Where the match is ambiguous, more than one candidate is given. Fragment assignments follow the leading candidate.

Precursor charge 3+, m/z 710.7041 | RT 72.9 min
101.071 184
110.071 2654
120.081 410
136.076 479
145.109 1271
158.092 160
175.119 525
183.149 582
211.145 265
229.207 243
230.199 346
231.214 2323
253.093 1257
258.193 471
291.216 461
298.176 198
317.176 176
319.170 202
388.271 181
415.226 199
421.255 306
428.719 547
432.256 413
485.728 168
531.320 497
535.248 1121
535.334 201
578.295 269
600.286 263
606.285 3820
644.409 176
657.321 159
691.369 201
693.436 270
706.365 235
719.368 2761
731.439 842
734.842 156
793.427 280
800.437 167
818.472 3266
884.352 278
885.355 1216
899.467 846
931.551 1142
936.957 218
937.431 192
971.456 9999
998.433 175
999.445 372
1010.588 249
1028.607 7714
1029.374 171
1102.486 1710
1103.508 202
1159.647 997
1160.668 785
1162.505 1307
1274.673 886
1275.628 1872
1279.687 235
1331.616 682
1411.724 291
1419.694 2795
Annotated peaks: 175.119 = y1 +R; 319.170 = y3 +GS; 432.256 = y4 +I; 531.320 = y5 +V; 644.409 = y6 +L; 731.439 = y7 +S; 818.472 = y8 +S; 931.551 = y9 +I; 1028.607 = y10 +P; 1159.647 = y11 +M; 1274.673 = y12 +D; 1411.724 = y13 +H; 706.365 = y13 2+; 936.957 = y17 2+; 258.193 = b1 +[iTRAQ4plex]-L; 535.248 = b3 +C[Methylthio]Q; 606.285 = b4 +A; 719.368 = b5 +I; 428.719 = b6 2+ +H; 971.456 = b7 +D; 1102.486 = b8 +M; 158.092 = y1-NH3; 415.226 = y4-NH3; 1010.588 = y10-H2O; 734.842 = b12-H2O 2+; 230.199 = a1; 691.369 = a5; 183.149 = int. PI-CO; 211.145 = int. PI; 253.093 = int. HD; 298.176 = int. PIS; 101.071 = imm(Q); 110.071 = imm(H); 145.109 = whole tag
Interpretation: [iTRAQ4plex]-LC[Methylthio]QAIHDMPISSLVIGSR
Conf.: 0.99
Modifications: an iTRAQ 4-plex tag on the N-terminus and methylthio (MMTS) blocking on C2 | Molecular formula: C88[13C]3H156N25[15N]O26S3 | Calculated mass: 2129.0917 Da | Error: -0.6 ppm | Intensity explained: 72% | Measured neutral mass: 2129.090 Da

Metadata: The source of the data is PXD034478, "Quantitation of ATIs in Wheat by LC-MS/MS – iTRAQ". The study covers Triticum aestivum and Triticum turgidum subsp. durum. Amylase/trypsin inhibitors (ATIs) were silenced in common wheat (Bobwhite, by RNAi) and durum wheat (Svevo, by CRISPR-Cas9 editing), and controls and silenced lines were compared by several LC-MS/MS quantitation approaches. In this iTRAQ dataset each durum or common wheat repetition combined the control cultivar (two channels) and one silenced line (two channels) in a 4-plex, fractionated into 12 high-pH fractions. Conditions of this sample: material: wholemeal flour (grain); extract: total extractable protein (50% 1-propanol, Tris-HCl, DTT), tryptic peptides; itraq mix: control cultivar (114, 116) and ATI-silenced line (115, 117). Cleavage enzyme: trypsin. The instrument used was Q Exactive HF.